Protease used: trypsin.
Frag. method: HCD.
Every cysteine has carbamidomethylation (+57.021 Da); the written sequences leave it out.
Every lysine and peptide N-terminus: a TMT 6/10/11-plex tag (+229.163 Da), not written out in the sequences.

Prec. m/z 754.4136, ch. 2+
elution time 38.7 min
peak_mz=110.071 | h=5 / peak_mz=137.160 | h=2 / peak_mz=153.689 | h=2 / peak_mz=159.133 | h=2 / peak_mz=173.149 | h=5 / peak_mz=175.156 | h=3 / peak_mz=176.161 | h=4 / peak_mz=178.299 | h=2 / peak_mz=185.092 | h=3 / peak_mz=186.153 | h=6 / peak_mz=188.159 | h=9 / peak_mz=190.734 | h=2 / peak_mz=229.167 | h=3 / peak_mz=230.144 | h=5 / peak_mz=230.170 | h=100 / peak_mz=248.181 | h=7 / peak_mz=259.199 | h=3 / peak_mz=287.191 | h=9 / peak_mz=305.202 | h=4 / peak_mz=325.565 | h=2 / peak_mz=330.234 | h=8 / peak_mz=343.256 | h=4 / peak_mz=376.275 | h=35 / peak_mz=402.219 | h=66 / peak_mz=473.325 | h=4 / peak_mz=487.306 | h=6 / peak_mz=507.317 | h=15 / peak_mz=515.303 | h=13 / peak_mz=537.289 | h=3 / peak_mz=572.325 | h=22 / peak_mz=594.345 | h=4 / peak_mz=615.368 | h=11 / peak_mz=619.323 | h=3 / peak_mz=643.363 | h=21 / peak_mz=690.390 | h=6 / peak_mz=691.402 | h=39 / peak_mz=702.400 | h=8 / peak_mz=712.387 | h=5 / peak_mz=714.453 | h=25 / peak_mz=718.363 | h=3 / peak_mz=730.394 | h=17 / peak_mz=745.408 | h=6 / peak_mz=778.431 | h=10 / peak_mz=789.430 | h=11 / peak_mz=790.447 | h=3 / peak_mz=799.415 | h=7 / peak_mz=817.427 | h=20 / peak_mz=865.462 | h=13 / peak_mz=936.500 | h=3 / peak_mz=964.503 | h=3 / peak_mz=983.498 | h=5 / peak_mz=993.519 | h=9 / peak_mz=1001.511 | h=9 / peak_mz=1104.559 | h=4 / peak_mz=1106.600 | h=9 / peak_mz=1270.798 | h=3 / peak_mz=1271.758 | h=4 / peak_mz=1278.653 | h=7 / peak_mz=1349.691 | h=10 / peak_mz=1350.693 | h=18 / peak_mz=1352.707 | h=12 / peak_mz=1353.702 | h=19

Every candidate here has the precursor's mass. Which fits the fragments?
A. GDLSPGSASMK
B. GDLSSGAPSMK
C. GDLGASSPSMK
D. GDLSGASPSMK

C = GDLGASSPSMK. Match counts for b and y ions: 9 for A, 11 for B, 17 for C and 13 for D.

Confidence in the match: confident, 99%
Peaks accounted for:
376.275 → y1
507.317 → y2
594.345 → y3
691.402 → y4
778.431 → y5
865.462 → y6
936.500 → y7
993.519 → y8
1106.600 → y9
287.191 → b1
402.219 → b2
515.303 → b3
572.325 → b4
643.363 → b5
730.394 → b6
817.427 → b7
1001.511 → b9
712.387 → b6-H2O
799.415 → b7-H2O
983.498 → b9-H2O
259.199 → a1
487.306 → a3
615.368 → a5
702.400 → a6
789.430 → a7
745.408 → p-H2O^2
185.092 → int(SP)
230.170 → intact tag